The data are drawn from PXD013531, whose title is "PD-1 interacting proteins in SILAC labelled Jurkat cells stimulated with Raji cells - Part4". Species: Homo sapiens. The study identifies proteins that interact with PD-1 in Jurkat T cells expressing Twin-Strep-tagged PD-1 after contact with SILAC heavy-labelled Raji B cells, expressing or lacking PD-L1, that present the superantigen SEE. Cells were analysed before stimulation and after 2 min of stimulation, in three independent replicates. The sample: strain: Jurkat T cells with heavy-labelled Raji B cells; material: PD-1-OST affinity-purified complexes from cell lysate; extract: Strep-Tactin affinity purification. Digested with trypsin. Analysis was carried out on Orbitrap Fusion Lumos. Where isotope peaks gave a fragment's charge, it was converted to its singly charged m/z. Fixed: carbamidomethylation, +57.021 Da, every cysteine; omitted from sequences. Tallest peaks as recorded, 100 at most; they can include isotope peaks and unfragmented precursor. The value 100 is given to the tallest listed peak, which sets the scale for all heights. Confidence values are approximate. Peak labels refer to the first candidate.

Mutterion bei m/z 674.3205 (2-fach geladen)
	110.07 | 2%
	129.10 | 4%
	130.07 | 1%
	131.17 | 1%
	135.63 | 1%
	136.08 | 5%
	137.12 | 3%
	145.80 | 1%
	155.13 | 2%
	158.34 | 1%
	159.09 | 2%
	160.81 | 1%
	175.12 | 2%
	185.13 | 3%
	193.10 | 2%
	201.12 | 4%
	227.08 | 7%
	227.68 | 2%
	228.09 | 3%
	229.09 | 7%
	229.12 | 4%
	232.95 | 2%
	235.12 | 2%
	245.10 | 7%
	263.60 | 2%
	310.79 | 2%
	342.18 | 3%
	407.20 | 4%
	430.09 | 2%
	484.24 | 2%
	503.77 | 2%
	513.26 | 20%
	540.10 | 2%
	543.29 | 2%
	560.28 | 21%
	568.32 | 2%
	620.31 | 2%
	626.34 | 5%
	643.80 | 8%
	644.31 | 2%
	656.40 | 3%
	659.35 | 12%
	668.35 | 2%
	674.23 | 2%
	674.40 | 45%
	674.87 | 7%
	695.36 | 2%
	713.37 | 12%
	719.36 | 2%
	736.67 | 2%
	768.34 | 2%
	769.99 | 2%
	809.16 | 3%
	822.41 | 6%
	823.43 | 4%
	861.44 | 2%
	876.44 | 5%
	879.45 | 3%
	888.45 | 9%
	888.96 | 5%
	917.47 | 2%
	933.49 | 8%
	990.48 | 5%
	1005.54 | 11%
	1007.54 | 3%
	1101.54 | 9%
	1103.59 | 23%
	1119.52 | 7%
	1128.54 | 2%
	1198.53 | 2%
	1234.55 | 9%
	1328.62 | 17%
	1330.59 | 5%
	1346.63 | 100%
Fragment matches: 155.13 y1+ +K(+8.01); 513.26 y4+ +PTC; 626.34 y5+ +L; 713.37 y6+ +S; 876.44 y7+ +Y; 990.48 y8+ +N; 1119.52 y9+ +E; 1234.55 y10+ +D; 229.12 b2+ +ID; 137.12 y1-H2O+; 695.36 y6-H2O+; 201.12 a2+; 136.08 imm(Y)
What it could be:
1. IDENYSLPTCK(+8.01) - high, 99%
Elemental formula: C51[13C]6H90N12[15N]2O21S | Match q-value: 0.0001 | Source protein: SEC23-interacting protein (SEC23IP, Q9Y6Y8) | Stretches of unproven order: P8-C10